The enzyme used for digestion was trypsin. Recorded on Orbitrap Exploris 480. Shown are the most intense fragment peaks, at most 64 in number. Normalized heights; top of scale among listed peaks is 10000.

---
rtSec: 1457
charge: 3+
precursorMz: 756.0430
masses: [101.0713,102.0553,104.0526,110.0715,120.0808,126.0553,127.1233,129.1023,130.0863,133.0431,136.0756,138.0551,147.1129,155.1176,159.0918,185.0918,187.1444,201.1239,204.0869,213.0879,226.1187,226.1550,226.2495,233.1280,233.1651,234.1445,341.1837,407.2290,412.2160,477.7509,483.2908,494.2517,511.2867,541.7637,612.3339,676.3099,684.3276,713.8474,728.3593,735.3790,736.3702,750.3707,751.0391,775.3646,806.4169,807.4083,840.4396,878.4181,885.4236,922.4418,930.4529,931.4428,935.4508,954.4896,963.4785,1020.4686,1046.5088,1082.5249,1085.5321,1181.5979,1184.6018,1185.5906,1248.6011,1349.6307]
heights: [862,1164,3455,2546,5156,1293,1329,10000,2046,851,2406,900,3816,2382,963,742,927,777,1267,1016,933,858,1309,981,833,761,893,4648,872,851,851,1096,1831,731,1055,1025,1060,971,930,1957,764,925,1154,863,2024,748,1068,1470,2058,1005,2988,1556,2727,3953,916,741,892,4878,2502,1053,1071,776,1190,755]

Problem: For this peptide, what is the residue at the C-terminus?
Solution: Lysine, written K.

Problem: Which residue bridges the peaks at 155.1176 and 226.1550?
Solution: A difference of 71.0374 is observed; it matches alanine (A), residue mass 71.0371.

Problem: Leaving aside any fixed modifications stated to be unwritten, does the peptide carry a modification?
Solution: Yes, this peptide carries an acetaldehyde adduct on the N-terminus.

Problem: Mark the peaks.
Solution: 102.0553 immonium E, 104.0526 immonium M, 120.0808 immonium F, 127.1233 a1, 129.1023 y1-H2O, 130.0863 y1-NH3, 136.0756 immonium Y, 147.1129 y1, 155.1176 b1, 185.0918 DP-CO internal, 201.1239 VT internal, 213.0879 DP internal, 226.1550 b2, 341.1837 b3, 407.2290 y3, 412.2160 b4, 477.7509 b10^2, 483.2908 a5, 511.2867 b5, 541.7637 y9^2, 612.3339 b6, 713.8474 y13^2, 735.3790 y6, 750.3707 precursor-NH3^3, 806.4169 y7, 840.4396 b8, 878.4181 y16^2, 930.4529 b18^2, 935.4508 y8, 954.4896 b10, 963.4785 y18^2, 1082.5249 y9, 1085.5321 b11, 1181.5979 y10, 1184.6018 b12

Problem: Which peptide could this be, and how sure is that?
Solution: [Delta:H(2)C(2)]-KADAVTLDGGMVFEAGRDPYK
Confidence: probable

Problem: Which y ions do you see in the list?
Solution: y1, y3, y6, y7, y8, y9, y10, y13, y16 and y18.

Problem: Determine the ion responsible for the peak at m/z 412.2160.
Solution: m/z 412.2160 represents b4, namely the first 4 residues (KADA), charge 1+.

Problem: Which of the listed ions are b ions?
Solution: b1, b2, b3, b4, b5, b6, b8, b10, b11, b12 and b18.